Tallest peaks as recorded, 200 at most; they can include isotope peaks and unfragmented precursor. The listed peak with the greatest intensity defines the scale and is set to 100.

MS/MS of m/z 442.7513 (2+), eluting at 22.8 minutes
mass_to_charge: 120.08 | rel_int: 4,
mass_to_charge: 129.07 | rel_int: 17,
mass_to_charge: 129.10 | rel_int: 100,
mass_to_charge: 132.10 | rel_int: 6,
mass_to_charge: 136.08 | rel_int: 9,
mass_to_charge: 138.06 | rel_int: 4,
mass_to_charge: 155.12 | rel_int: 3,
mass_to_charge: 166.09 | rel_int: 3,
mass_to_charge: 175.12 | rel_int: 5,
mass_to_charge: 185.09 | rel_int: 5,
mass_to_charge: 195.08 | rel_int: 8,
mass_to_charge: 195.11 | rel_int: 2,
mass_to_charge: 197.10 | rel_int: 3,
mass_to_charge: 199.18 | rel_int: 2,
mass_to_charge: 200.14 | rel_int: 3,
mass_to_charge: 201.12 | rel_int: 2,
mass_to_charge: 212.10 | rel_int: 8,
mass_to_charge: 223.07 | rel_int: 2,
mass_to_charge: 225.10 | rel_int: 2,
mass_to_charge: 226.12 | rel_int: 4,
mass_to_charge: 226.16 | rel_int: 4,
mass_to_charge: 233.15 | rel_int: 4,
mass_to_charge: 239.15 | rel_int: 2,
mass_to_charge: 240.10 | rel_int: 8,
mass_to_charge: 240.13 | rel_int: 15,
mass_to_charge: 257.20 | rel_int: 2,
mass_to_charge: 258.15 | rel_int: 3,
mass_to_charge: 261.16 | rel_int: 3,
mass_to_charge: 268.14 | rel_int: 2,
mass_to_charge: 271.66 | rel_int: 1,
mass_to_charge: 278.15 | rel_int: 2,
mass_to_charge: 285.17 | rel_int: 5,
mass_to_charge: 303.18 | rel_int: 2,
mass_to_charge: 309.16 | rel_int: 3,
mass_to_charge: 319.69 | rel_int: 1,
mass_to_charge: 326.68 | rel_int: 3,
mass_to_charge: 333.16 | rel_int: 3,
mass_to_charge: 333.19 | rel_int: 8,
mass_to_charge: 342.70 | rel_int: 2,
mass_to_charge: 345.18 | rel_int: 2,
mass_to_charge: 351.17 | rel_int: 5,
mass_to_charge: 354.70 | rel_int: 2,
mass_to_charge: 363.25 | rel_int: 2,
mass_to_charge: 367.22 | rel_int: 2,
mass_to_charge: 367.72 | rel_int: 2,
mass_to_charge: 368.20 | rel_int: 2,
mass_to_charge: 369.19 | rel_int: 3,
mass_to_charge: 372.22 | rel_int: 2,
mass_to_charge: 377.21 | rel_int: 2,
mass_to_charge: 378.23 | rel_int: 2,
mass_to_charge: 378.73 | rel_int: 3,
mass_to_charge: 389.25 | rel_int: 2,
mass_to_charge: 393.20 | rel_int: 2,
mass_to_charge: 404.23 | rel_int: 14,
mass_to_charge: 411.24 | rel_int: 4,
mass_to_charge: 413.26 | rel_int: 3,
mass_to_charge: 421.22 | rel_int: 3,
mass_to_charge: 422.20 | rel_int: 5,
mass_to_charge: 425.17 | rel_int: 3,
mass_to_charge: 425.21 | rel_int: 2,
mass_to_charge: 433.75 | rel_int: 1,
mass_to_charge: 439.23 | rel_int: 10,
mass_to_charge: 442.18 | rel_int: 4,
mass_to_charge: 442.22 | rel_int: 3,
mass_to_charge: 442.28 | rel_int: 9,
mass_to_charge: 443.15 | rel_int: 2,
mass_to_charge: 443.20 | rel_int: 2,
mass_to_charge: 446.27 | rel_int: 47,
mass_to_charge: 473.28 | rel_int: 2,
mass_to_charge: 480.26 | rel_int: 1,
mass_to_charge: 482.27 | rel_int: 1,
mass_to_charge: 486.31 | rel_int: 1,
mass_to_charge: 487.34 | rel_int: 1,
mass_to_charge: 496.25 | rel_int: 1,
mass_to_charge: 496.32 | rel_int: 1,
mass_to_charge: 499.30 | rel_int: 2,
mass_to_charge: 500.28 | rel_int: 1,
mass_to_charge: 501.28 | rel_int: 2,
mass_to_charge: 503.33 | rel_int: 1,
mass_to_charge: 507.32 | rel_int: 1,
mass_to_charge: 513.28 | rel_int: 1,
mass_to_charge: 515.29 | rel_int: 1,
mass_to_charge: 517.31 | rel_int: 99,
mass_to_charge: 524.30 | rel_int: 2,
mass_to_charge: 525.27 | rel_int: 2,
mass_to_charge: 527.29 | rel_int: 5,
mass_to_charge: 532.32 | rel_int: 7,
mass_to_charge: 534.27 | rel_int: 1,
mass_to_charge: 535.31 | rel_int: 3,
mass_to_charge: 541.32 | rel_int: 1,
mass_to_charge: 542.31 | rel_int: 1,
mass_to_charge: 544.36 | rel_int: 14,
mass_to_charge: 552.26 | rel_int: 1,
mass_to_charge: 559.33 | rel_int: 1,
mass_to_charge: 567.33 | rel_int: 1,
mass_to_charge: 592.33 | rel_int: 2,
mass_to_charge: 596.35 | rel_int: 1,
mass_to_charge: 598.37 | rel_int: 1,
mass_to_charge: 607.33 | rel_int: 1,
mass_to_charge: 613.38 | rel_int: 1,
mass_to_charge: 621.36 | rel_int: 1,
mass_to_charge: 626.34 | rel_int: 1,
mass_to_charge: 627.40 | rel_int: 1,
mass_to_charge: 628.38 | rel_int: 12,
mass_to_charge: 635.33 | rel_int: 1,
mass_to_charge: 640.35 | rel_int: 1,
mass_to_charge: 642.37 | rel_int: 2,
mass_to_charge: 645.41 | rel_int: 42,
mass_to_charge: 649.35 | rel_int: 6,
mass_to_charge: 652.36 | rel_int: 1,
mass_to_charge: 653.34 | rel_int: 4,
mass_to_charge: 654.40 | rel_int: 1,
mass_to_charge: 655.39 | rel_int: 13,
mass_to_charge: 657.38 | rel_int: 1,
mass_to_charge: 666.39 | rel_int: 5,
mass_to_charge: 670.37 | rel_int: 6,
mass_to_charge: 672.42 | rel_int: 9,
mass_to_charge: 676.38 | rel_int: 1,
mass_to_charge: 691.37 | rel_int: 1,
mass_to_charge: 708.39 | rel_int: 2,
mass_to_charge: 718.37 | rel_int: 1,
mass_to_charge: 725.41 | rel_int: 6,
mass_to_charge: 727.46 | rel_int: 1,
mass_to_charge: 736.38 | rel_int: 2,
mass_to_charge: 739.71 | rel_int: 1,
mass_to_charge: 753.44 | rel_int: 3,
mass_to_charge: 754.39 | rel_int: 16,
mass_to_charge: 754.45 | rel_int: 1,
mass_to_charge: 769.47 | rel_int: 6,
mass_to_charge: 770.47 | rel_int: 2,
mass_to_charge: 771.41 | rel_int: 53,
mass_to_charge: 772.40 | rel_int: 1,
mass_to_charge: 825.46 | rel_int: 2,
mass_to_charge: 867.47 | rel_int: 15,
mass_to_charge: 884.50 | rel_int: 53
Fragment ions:
| m/z | ion |
|---|---|
| 132.10 | y1 |
| 233.15 | y2 |
| 389.25 | y3 |
| 446.27 | y4 |
| 517.31 | y5 |
| 645.41 | y6 |
| 240.10 | b2 |
| 368.20 | b3 |
| 439.23 | b4 |
| 496.25 | b5 |
| 652.36 | b6 |
| 326.68 | b6²⁺ |
| 377.21 | b7²⁺ |
| 372.22 | y3-NH3 |
| 499.30 | y5-H2O |
| 500.28 | y5-NH3 |
| 627.40 | y6-H2O |
| 628.38 | y6-NH3 |
| 378.23 | y7-H2O²⁺ |
| 378.73 | y7-NH3²⁺ |
| 223.07 | b2-NH3 |
| 351.17 | b3-NH3 |
| 421.22 | b4-H2O |
| 422.20 | b4-NH3 |
| 635.33 | b6-NH3 |
| 736.38 | b7-NH3 |
| 212.10 | a2 |
| 411.24 | a4 |
| 433.75 | prec-H2O²⁺ |
| 884.50 | prec |
| 285.17 | int AGR |
| 413.26 | int KAGR |
Possible sequences:
1) [Gln->pyro-Glu]-QQKAGRTI (almost certain)
Mods: cyclisation to pyroglutamate on the N-terminus | Chemical formula: C37H65N13O12 | Precursor mass error: +0.5 ppm | Backbone bonds with an ion: 6 of 7 | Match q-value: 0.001 | Protein's organism: Homo sapiens | Neutral mass: 883.488 Da | Residues the ladder does not order: Q1-Q2

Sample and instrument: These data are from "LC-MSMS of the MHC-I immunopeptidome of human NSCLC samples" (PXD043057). Species sampled: Homo sapiens. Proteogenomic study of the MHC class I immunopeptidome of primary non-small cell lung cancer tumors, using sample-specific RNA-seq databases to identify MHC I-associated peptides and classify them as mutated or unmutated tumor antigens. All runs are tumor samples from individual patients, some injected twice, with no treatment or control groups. Take into account that no protease digestion was applied to these peptides. Measurements were performed with orbitrap as the instrument.